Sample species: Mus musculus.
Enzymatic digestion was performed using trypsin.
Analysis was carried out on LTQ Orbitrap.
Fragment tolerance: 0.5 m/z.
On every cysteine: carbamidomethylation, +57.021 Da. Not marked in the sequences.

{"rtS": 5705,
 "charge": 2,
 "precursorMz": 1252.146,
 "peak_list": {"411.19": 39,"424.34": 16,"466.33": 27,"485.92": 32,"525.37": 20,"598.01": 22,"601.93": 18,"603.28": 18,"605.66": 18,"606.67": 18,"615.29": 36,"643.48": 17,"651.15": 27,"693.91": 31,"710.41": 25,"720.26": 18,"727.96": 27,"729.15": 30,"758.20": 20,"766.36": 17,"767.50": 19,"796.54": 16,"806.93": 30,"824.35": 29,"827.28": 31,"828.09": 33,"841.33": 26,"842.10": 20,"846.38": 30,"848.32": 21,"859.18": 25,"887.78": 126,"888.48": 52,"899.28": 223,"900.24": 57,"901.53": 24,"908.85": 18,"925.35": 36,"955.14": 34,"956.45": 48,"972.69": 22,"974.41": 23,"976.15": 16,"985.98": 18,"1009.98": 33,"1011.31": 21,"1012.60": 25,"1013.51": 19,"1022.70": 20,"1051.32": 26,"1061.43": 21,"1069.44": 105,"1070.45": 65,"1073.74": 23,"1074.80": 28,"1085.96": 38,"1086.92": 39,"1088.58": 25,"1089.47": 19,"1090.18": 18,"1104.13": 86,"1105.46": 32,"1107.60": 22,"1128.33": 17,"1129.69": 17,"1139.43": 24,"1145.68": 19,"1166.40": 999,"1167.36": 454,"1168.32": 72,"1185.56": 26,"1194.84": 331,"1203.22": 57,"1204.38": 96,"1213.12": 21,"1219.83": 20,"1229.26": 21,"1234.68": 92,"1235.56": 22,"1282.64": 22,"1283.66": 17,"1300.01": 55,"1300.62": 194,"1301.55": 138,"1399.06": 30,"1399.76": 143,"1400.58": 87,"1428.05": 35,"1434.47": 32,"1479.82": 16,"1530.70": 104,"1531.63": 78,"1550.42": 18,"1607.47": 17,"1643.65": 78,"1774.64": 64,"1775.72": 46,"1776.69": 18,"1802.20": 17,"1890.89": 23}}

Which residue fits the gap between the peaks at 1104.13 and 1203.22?
Gap: 99.09 | Match: valine (V) | Residue mass: 99.07

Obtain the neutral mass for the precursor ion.
2502.277 Da [(m/z − 1.00728) × 2].

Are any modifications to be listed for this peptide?
Yes, as follows: a heavy SILAC label on K12 and a heavy SILAC label on R22.

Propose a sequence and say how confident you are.
- DIQEGADMLMVK(+6)PGLPYLDMVR(+6) (secure, 99%)

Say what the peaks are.
y3 +MVR(+6) = 411.19 | y7 = 899.28 | y9 +GL = 1069.44 | y10 +P = 1166.40 | y11 +K(+6) = 1300.62 | y12 +V = 1399.76 | y13 +M = 1530.70 | y14 +L = 1643.65 | y15 +M = 1774.64 | y15++ = 887.78 | y21++ = 1194.84 | b4 = 485.92 | b7 +GAD = 729.15 | b10 +MLM = 1104.13 | b11 +V = 1203.22 | b13 +K(+6)P = 1434.47 | y9-H2O = 1051.32 | y11-H2O = 1282.64 | b9-H2O = 955.14 | y7 iso1 = 900.24 | y9 iso1 = 1070.45 | y10 iso1 = 1167.36 | y11 iso1 = 1301.55 | y12 iso1 = 1400.58 | y13 iso1 = 1531.63 | y15 iso1 = 1775.72

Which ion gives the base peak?
m/z 1166.40 is y10: the last 10 residues (PGLPYLDMVR), charge 1+.